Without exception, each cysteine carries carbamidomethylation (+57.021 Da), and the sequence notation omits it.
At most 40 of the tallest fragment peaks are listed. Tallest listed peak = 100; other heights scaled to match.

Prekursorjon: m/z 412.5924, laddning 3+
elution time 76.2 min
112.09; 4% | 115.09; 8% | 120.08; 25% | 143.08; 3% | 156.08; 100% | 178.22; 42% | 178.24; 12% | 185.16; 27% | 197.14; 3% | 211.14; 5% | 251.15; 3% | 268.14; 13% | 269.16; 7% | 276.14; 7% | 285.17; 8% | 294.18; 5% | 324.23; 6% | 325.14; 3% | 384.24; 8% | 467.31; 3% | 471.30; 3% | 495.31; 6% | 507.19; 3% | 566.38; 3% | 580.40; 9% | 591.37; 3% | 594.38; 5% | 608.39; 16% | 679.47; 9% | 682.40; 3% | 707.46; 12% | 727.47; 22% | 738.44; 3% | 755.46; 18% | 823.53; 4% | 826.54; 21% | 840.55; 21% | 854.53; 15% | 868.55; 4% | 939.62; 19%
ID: LVQRPLLFIH (likely)
Precursor neutral mass: 1234.755 Da
Explained peaks:
112.09: R-NH3 immonium
120.08: F immonium
156.08: y1
185.16: a2
251.15: y2-H2O
269.16: y2
324.23: internal PLL
384.24: internal VQR
471.30: internal PLLF
495.31: internal QRPL
566.38: a5
594.38: b5
679.47: a6
707.46: b6

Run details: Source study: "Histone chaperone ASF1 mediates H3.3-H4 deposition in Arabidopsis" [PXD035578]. The sample was obtained from Arabidopsis thaliana. Sample conditions: strain: Col-0; method: IP-MS, 140 min gradient, Orbitrap. Enzyme used for proteolysis: trypsin. Fragmentation method: HCD.